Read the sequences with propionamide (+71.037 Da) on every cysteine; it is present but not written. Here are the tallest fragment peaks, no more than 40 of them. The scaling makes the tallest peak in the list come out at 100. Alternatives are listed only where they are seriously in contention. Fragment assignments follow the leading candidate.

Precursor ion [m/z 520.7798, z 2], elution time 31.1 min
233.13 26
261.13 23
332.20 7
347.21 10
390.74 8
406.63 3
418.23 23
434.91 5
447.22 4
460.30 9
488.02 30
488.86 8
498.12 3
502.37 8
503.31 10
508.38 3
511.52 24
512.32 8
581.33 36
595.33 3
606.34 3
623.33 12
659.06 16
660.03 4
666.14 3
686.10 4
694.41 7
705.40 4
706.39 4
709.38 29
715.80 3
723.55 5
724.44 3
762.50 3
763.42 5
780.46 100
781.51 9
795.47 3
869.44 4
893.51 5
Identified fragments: 347.21 y3+, 418.23 y4+, 581.33 y5+, 709.38 y6+, 780.46 y7+, 390.74 y7++, 893.51 y8+, 447.22 y8++, 261.13 b2+, 332.20 b3+, 460.30 b4+, 623.33 b5+, 694.41 b6+, 795.47 b7+, 762.50 y7-H2O+, 763.42 y7-NH3+, 606.34 b5-NH3+, 233.13 a2+, 595.33 a5+, 781.51 y7+ isotope
Top hit: FLAQYATAR [very high, 99%]
PTMs: none
Calculated mass: 1039.5451 Da
Precursor error: -0.0 ppm
Cleavages seen: 7 of 8
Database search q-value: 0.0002
Neutral mass: 1039.545 Da

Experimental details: Recorded for this sample: run type: fraction series; organism: Methanosaeta and Candidatus Velamenicoccus archaeovorus (enrichment culture); material: cells; medium: methanogenic medium with limonene as carbon source; extract: 10 000 S pellet (10kS cells); fraction: gel slice 02. Proteolysis was carried out with trypsin. Instrument: LTQ Orbitrap Velos (fragmentation by CID). The fragment scans are low resolution (about ±0.5 m/z).